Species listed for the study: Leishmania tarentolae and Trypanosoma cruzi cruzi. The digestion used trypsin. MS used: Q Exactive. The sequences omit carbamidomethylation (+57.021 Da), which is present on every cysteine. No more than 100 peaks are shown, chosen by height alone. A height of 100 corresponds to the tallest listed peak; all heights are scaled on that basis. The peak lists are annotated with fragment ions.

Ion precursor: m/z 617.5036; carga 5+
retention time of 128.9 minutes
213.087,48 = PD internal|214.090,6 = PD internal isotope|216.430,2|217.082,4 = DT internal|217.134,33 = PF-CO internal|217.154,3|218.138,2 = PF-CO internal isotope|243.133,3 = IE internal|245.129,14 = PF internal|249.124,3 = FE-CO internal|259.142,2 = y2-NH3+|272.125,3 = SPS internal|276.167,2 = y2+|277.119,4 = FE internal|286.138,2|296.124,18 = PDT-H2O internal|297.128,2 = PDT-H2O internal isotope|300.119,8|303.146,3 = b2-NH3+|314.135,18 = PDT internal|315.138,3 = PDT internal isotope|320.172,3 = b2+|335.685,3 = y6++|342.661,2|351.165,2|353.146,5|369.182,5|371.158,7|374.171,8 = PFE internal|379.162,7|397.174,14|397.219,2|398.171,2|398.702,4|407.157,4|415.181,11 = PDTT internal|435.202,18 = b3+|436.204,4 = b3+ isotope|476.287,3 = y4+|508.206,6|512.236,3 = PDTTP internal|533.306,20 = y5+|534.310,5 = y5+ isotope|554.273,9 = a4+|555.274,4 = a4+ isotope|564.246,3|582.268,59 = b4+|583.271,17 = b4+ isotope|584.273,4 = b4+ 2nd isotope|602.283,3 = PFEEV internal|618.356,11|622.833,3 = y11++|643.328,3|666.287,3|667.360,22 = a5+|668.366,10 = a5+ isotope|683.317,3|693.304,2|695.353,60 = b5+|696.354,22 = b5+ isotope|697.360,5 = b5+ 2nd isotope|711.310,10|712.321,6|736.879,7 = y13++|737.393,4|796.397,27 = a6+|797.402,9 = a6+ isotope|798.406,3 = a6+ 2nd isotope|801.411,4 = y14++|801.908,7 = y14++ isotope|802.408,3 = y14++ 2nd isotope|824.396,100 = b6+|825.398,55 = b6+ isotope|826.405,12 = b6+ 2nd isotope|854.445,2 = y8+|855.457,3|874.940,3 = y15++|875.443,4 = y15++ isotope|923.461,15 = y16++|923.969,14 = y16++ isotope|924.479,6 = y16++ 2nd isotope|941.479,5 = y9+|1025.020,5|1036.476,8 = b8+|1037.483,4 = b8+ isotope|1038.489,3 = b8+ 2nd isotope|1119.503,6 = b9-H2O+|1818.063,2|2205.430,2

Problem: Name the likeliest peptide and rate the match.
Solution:
  YRDFIEPDTTPFEEVFRSPSHGSLTR, probability 0.99

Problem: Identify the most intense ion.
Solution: m/z 824.396 = b6+; the first 6 residues (YRDFIE), charge 1+.

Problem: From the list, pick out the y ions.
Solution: y2, y4, y5, y6, y8, y9, y11, y13, y14, y15 and y16.

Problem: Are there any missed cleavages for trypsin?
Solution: Number missed: 2, directly after R2 and R17.